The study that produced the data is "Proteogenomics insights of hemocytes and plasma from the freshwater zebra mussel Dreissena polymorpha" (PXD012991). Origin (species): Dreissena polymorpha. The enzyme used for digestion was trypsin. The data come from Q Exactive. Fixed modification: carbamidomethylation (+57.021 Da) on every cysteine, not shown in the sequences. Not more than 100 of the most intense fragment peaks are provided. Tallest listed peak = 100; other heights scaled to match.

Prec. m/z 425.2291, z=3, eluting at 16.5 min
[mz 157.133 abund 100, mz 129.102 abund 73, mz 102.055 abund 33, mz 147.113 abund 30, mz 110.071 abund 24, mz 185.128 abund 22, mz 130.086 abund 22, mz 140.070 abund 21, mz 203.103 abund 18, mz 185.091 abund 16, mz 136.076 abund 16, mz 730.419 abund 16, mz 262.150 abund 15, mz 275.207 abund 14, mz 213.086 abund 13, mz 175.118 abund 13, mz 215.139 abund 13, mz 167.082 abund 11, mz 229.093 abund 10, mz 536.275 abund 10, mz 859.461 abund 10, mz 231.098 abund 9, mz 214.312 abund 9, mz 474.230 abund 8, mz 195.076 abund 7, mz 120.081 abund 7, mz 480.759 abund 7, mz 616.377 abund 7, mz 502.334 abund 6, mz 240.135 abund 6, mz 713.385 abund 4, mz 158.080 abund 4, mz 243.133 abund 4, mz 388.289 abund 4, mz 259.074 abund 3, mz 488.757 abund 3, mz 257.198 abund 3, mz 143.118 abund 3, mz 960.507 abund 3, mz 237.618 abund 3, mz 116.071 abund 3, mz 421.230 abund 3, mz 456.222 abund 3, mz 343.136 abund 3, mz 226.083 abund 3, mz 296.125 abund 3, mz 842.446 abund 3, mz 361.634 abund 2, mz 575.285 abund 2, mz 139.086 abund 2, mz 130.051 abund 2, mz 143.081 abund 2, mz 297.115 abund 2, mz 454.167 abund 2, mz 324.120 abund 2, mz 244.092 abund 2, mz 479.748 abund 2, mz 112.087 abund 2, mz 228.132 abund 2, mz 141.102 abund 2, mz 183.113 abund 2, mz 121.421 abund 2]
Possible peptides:
  ALETENNNLKK (99%)
PTMs: none
Molecular formula: C53H92N16O20
Calculated mass: 1272.6674 Da
Intensity explained: 57%
Cleavages seen: 9 of 10
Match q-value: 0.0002
Protein's organism: Dreissena polymorpha
Order taken from the database: A1-L2
Explained peaks:
m/z 147.113: y1 +K
m/z 275.207: y2 +K
m/z 388.289: y3 +L
m/z 502.334: y4 +N
m/z 616.377: y5 +N
m/z 730.419: y6 +N
m/z 859.461: y7 +E
m/z 960.507: y8 +T
m/z 480.759: y8(2+)
m/z 185.128: b2 +AL
m/z 129.102: y1-18
m/z 130.086: y1-17
m/z 257.198: y2-18
m/z 713.385: y6-17
m/z 421.230: y7-18(2+)
m/z 536.275: y9-18(2+)
m/z 157.133: a2
m/z 343.136: int. NNN
m/z 456.222: int. NNNL
m/z 102.055: immonium E